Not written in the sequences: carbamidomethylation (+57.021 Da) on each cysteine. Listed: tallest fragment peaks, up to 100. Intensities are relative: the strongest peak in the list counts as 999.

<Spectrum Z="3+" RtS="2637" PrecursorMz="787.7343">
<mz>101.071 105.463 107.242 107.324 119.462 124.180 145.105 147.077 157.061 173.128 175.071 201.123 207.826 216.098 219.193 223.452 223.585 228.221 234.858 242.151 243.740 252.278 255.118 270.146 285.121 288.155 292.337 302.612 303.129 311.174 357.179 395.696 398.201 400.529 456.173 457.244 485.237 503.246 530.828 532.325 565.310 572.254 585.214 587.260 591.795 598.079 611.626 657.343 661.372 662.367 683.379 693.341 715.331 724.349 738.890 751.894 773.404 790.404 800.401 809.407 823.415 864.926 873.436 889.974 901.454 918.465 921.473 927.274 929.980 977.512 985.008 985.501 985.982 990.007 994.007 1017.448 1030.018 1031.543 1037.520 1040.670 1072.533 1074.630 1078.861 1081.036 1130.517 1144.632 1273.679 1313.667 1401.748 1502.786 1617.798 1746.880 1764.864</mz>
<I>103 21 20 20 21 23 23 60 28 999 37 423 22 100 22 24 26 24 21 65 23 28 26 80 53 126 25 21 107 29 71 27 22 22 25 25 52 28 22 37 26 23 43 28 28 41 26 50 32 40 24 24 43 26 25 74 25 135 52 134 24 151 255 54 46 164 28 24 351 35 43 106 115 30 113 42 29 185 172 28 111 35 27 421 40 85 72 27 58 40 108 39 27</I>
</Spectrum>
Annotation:
- 532.325: y4
- 790.404: y6 +EE
- 918.465: y7 +Q
- 1031.543: y8 +L
- 1144.632: y9 +L
- 1273.679: y10 +E
- 1401.748: y11 +Q
- 1502.786: y12 +T
- 751.894: y12++
- 1617.798: y13 +D
- 809.407: y13++
- 873.436: y14++ +Q
- 929.980: y15++ +L
- 994.007: y16++ +Q
- 1037.520: y17++ +S
- 1081.036: y18++ +S
- 201.123: b2 +SL
- 288.155: b3 +S
- 503.246: b5 +SQ
- 800.401: y13-H2O++
- 864.926: y14-NH3++
- 921.473: y15-NH3++
- 985.008: y16-H2O++
- 985.501: y16-NH3++
- 1072.533: y18-NH3++
- 270.146: b3-H2O
- 357.179: b4-H2O
- 485.237: b5-H2O
- 173.128: a2
- 147.077: internal SS-CO
- 157.061: internal SS-H2O
- 175.071: internal SS
- 216.098: internal SQ
- 242.151: internal QL
- 285.121: internal SSQ-H2O
- 303.129: internal SSQ
- 457.244: internal SQLQ
- 101.071: imm Q
Rank 1: SLSSQLQDTQELLQEETRQK
Match probability: 99%
Runners-up: -
Modifications: none; Elemental formula: C97H165N29O39; Calculated monoisotopic mass: 2360.1819 Da; Precursor mass error: -0.4 ppm; Cleavages seen: 14 of 19; Taxon: Homo sapiens; Observed mass: 2360.181 Da; Order not fixed by the main ion series: S1-L2, T17-K20

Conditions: Sampled organism(s): Homo sapiens. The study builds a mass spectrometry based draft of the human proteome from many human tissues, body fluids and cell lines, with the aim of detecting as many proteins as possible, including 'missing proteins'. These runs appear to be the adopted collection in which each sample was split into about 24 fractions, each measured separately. Which fragmentation method? HCD.